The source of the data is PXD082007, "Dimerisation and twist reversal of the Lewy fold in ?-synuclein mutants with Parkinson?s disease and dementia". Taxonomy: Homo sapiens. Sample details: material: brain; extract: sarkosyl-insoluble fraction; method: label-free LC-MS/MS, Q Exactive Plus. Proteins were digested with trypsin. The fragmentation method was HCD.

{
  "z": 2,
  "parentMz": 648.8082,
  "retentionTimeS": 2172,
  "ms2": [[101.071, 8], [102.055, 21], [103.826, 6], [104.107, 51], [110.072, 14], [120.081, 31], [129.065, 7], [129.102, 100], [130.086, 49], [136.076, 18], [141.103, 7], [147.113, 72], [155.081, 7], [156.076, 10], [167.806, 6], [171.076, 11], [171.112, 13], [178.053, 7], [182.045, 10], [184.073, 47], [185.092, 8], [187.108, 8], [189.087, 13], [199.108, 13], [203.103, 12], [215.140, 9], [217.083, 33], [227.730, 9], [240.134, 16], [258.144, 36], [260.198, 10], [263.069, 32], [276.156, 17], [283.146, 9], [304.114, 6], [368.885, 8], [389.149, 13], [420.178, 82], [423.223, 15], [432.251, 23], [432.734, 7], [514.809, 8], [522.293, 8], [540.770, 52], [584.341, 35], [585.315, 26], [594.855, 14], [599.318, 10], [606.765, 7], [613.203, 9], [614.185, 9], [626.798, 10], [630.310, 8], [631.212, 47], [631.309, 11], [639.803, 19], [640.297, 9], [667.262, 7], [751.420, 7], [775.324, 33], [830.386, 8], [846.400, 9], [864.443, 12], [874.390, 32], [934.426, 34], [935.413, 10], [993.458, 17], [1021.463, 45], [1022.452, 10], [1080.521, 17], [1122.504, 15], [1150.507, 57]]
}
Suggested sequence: TDSEARDVFEK
Match probability: 0.99
Modifications: none
Formula: C54H85N15O22
Calculated monoisotopic mass: 1295.5994 Da
Error: +1.9 ppm
Matched intensity: 49%
Cleavages seen: 7 of 10
Source protein: Plectin (PLEC, Q15149)
Location: 3034-3044
Neutral mass: 1295.602 Da
Termini: one end was not made by the enzyme
Order taken from the database: T1-D2, A5-D7
Assignments:
129.102,y1-H2O
147.113,y1
1150.507,b10
540.770,y9++
130.086,y1-NH3
1021.463,b9
258.144,y2-H2O
217.083,b2
775.324,b7
874.390,b8
120.081,immonium F
102.055,immonium E
639.803,prec-H2O++
1080.521,y9
276.156,y2
993.458,a9
423.223,y3
1122.504,a10
189.087,a2
846.400,a8
640.297,prec-NH3++
522.293,y4
432.734,y7++
304.114,b3